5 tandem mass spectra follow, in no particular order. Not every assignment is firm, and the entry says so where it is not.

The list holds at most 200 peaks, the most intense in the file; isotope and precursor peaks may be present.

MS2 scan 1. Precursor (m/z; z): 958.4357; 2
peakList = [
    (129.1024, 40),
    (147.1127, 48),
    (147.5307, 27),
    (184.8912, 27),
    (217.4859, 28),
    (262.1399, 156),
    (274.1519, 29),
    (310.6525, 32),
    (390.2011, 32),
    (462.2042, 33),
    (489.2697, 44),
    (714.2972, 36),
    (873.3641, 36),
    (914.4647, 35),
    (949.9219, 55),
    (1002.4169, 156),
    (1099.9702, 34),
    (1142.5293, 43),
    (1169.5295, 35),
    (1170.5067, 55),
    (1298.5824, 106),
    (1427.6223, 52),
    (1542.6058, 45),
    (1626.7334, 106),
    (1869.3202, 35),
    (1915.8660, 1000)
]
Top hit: VGNTDDRDEPAQENIDK, probability 90%
Annotated peaks: [(129.1024, "a2"), (147.1127, "y1"), (262.1399, "y2"), (489.2697, "y4"), (714.2972, "b13++"), (873.3641, "b8"), (914.4647, "y8"), (949.9219, "p-NH3++"), (1002.4169, "b9"), (1170.5067, "b11"), (1298.5824, "b12"), (1427.6223, "b13"), (1915.8660, "p")]

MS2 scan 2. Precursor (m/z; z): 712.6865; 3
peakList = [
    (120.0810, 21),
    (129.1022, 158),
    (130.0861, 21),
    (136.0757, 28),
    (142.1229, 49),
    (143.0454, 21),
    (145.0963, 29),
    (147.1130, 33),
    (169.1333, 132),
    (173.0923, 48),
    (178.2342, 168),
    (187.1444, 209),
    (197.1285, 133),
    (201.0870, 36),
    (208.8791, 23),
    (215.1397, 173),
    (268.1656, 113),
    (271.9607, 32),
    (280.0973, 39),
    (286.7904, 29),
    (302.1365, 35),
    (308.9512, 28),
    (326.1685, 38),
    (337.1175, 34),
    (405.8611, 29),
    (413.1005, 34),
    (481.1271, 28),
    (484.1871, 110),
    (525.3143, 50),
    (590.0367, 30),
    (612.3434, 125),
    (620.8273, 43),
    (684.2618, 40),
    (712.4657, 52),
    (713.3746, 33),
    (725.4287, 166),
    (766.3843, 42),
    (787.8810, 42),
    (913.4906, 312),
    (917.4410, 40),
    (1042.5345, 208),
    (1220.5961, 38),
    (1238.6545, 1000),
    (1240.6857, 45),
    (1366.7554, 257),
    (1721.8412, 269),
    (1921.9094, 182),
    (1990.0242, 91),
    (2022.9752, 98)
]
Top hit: ITAEFGC[+47.9847]KPVEGMLSHQLK, probability 80%
Annotated peaks: [(120.0810, "imm. F"), (129.1022, "y1-H2O"), (130.0861, "y1-NH3"), (145.0963, "internal TA-CO"), (147.1130, "y1"), (173.0923, "internal TA"), (187.1444, "a2"), (197.1285, "b2-H2O"), (201.0870, "internal AE"), (215.1397, "b2"), (268.1656, "b3-H2O"), (280.0973, "internal C[+47.9847]K"), (302.1365, "internal TAE"), (326.1685, "internal PVE"), (337.1175, "internal GC[+47.9847]K"), (484.1871, "internal FGC[+47.9847]K"), (525.3143, "y4"), (612.3434, "y5"), (725.4287, "y6"), (787.8810, "y14++"), (913.4906, "y8"), (917.4410, "y16-NH3++"), (1042.5345, "y9"), (1238.6545, "y11"), (1366.7554, "y12"), (1721.8412, "y15"), (1921.9094, "y17"), (2022.9752, "y18")]

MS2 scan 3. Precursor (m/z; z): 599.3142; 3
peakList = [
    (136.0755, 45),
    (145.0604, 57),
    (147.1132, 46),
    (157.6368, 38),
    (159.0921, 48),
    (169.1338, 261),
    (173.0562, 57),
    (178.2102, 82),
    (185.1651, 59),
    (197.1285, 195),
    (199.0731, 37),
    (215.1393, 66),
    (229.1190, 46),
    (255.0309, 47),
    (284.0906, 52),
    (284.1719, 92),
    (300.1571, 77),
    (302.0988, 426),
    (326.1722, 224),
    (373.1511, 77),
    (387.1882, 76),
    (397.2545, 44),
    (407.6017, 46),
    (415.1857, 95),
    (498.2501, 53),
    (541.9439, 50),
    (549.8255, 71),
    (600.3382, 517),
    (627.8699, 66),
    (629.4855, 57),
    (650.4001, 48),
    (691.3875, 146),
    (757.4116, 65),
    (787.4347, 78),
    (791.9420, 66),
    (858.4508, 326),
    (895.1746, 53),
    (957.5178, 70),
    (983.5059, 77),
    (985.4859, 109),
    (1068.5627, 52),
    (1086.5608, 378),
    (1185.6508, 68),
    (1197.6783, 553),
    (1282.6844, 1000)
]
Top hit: N[+0.9840]GEIVPVEVTC[+57.0215]SLIHK, probability 95%
Annotated peaks: [(145.0604, "a2"), (147.1132, "y1"), (169.1338, "internal VP-CO"), (173.0562, "b2"), (197.1285, "internal VP"), (229.1190, "internal VE"), (284.0906, "b3-H2O"), (284.1719, "y2"), (300.1571, "internal GEI"), (302.0988, "b3"), (326.1722, "internal PVE"), (387.1882, "a4"), (397.2545, "y3"), (415.1857, "b4"), (691.3875, "y12++"), (757.4116, "y6"), (858.4508, "y7"), (957.5178, "y8"), (1068.5627, "y9-H2O"), (1086.5608, "y9"), (1282.6844, "y11")]

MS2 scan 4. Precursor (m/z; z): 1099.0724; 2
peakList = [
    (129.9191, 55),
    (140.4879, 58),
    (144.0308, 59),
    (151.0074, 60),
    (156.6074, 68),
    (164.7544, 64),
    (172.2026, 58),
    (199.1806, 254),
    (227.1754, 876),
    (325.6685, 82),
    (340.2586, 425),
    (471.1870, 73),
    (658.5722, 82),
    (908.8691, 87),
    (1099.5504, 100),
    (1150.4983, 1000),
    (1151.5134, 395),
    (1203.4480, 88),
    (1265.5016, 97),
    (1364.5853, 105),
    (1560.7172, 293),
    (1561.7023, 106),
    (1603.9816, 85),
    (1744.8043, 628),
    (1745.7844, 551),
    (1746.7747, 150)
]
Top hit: IILLPSPVVDPEDENYDRL, probability 90%
Annotated peaks: [(199.1806, "a2"), (227.1754, "b2"), (340.2586, "b3"), (1150.4983, "y9"), (1364.5853, "y11"), (1560.7172, "y13"), (1744.8043, "y15")]

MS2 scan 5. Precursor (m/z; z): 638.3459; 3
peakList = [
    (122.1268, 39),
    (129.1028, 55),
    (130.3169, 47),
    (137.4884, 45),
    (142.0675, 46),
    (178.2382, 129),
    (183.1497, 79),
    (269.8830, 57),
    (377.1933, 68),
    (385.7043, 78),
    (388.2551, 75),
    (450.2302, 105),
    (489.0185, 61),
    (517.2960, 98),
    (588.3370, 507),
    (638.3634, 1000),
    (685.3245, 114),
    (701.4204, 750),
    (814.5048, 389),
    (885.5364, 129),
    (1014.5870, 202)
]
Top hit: PTKDENLTEALLAEGLAK, probability 90%
Annotated peaks: [(129.1028, "y1-H2O"), (388.2551, "y4"), (450.2302, "b8++"), (517.2960, "y5"), (588.3370, "y6"), (685.3245, "b6"), (701.4204, "y7"), (814.5048, "y8"), (885.5364, "y9"), (1014.5870, "y10")]

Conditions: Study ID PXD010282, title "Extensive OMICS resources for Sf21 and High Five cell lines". The study's record names Spodoptera frugiperda and Trichoplusia ni. Digested with trypsin. Peaks come from MaxQuant's processed lists, in which most multiply charged fragments are given as 1+.